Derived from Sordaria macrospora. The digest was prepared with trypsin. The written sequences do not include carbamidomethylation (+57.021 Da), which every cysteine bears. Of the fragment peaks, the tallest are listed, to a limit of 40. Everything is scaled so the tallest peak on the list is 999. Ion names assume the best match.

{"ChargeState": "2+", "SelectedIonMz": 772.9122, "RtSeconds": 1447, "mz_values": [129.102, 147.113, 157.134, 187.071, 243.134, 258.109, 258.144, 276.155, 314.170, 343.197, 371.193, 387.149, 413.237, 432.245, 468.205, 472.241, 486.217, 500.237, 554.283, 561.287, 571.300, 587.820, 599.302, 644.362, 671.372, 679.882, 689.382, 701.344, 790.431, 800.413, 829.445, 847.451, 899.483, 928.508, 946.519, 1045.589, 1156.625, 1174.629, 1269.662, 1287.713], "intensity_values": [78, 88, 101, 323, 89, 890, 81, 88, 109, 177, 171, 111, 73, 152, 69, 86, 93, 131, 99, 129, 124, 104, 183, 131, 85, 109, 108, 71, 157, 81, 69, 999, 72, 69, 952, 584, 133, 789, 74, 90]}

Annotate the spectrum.
147.11 y1 +K
276.16 y2 +E
432.25 y4 +GV
561.29 y5 +E
689.38 y6 +K
790.43 y7 +T
847.45 y8 +G
946.52 y9 +V
1045.59 y10 +V
1174.63 y11 +E
587.82 y11++
1287.71 y12 +I
644.36 y12++
679.88 y13++ +A
187.07 b2 +GE
258.11 b3 +A
371.19 b4 +I
500.24 b5 +E
599.30 b6 +V
1269.66 b13
129.10 y1-H2O
258.14 y2-H2O
671.37 y6-H2O
829.45 y8-H2O
928.51 y9-H2O
1156.63 y11-H2O
343.20 a4
472.24 a5
243.13 int. IE
314.17 int. EAI
413.24 int. AIEV

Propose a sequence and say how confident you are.
* GEAIEVVGTKEGVEK [0.99]

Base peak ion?
The peak at m/z 847.451 is the ion y8, which here means the last 8 residues (GTKEGVEK), charge 1+.

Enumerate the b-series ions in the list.
b2, b3, b4, b5, b6 and b13.

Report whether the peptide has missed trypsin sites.
Cleavage did not occur after K10; the total is 1.

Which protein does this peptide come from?
K Homology domain-containing protein (SMACR_06322, A0A8S9A2Y0), residues 1250 to 1264.